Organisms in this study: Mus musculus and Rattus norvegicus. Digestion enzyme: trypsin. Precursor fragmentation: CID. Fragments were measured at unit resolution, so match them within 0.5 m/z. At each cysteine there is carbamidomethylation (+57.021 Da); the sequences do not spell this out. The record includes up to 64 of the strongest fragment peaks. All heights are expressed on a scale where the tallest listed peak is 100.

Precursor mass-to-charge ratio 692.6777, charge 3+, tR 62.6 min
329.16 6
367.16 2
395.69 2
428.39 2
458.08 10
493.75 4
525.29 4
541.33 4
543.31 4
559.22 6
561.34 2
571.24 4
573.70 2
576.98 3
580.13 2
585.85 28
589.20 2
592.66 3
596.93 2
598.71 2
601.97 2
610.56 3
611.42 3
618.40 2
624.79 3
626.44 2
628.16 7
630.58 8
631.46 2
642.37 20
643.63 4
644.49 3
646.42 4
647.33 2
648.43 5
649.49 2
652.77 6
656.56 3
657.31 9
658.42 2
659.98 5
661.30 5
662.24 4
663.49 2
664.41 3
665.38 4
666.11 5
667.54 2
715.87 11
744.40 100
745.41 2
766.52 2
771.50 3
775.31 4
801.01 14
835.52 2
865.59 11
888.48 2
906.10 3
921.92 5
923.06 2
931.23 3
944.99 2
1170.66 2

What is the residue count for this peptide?
Its length is 18 residues.

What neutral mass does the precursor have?
Subtract 1.00728 from the m/z and multiply the result by 3: 2075.011 Da.

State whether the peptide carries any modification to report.
No, nothing to report.

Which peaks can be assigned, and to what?
1170.66: y(10)+; 585.85: y(10)++; 642.37: y(11)++ +I; 715.87: y(12)++ +F; 744.40: y(13)++ +G; 801.01: y(14)++ +I; 865.59: y(15)++ +E; 630.58: y(16)+++ +C; 646.42: b(6)+; 329.16: b(3)-H2O+; 458.08: b(4)-H2O+; 571.24: b(5)-H2O+; 628.16: b(6)-H2O+; 775.31: b(7)-H2O+; 888.48: b(8)-H2O+

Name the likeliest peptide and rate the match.
EGCEIGFIPSPVKLENMR
Assignment confidence: confident, 99%